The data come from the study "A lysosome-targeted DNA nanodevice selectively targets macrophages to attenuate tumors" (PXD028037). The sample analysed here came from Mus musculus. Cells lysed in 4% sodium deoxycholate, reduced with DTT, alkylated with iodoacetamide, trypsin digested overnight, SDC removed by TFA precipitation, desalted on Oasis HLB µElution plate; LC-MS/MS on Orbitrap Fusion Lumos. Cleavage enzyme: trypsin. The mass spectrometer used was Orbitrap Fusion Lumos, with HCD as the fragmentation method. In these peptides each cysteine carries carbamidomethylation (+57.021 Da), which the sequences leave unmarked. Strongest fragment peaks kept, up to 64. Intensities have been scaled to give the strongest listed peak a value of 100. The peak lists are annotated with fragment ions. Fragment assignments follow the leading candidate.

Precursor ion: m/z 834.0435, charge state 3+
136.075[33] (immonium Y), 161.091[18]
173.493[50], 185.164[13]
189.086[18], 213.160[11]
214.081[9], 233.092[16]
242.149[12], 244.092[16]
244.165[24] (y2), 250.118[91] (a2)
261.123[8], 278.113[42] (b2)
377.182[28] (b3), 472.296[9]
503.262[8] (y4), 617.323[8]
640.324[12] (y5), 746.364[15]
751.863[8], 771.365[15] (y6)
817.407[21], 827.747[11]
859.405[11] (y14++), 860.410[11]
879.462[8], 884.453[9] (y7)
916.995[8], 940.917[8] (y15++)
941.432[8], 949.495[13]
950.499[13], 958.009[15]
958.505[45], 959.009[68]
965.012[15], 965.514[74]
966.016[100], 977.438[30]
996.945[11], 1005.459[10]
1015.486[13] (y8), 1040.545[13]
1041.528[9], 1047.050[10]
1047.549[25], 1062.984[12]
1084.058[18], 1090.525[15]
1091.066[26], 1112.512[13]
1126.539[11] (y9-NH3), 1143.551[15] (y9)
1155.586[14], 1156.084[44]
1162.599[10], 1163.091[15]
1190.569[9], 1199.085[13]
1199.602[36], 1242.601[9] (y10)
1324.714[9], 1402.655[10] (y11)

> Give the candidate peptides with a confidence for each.
* NYVDQYSEVCVQMLMHMQPK	0.99

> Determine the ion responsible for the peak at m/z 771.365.
Peak at m/z 771.365, assigned y6: the last 6 residues (MHMQPK), charge 1+.

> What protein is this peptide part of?
Prosaposin (Psap, Q8BFQ1), residues 242 to 261.